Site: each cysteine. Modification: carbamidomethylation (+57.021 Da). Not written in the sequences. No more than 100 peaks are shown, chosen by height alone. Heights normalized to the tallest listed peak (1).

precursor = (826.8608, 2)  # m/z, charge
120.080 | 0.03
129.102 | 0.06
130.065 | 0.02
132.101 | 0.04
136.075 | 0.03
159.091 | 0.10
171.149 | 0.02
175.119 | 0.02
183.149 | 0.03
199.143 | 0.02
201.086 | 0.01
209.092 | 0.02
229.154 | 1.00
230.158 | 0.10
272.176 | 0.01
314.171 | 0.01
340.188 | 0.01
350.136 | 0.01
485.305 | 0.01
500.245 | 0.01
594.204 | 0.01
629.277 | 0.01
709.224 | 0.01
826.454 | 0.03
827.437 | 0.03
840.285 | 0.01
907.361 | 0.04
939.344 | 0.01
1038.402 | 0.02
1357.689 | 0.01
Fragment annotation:
y1	132.10
y2	229.15
b2	199.14
b3	314.17
b6	629.28
b8	907.36
b9	1038.40
y3-H2O	340.19
a2	171.15
internal AE	201.09
imm. Y	136.08
imm. W	159.09
y2 iso1	230.16
Rank 1: VVDADEYDMWAEPI
Estimated confidence: confident, 99%
Lower-ranked matches: none
PTMs: none | Chemical formula: C74H105N15O26S | Calculated monoisotopic mass: 1651.7076 Da | Precursor error: -0.3 ppm | Intensity explained: 82% | Bonds covered: 7 of 13 | Protein's organism: Pseudomonas putida | Observed mass: 1651.707 Da | Order not fixed by the main ion series: A4-E6, Y7-D8, W10-E12

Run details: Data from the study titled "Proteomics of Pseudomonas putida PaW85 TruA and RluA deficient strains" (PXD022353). The sample is from Pseudomonas putida KT2440. Proteins were digested with trypsin. MS/MS acquired on LTQ Orbitrap XL.